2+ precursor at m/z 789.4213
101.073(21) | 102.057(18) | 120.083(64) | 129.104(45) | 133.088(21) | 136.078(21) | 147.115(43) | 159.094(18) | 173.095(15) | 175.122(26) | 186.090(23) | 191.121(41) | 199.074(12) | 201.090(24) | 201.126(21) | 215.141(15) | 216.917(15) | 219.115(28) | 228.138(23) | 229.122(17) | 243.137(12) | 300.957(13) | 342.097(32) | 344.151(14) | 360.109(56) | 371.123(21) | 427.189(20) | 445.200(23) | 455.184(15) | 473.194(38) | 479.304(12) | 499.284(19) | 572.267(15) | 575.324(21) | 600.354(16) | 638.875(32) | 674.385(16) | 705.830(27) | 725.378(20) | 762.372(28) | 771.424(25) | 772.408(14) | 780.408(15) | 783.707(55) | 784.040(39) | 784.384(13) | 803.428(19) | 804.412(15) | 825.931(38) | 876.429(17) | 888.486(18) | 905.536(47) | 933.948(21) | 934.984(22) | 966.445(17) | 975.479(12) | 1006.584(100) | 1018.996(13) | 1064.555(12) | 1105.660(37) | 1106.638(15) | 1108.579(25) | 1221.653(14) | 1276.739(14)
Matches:
* EDDLVTGANIAGFKK - probable
Elemental formula: C69H112N18O24
Calculated monoisotopic mass: 1576.8097 Da
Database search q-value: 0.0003
Protein: Glutamate dehydrogenase (gdhA, A0A1D2LUZ6)
Residues: 426-440
Organism: Brochothrix thermosphacta
Precursor neutral mass: 1576.828 Da
Order not fixed by the main ion series: E1-D3, G7-A11, G12-K14
Explained peaks: 102.06 = a1; 120.08 = imm(F); 129.10 = y1-18; 147.12 = y1; 342.10 = b3-18; 344.15 = int(DDL); 360.11 = b3; 445.20 = a4; 455.18 = b4-18; 473.19 = b4; 479.30 = y4; 572.27 = b5; 905.54 = y9; 1006.58 = y10; 1105.66 = y11

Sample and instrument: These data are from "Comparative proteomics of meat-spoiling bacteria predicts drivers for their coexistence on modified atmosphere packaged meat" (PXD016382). Sample conditions: material: bacterial cells; medium: meat simulation medium; time: exponential growth phase. Proteolysis was carried out with trypsin. For these measurements the instrument was Q Exactive HF-X and fragmentation was done by HCD.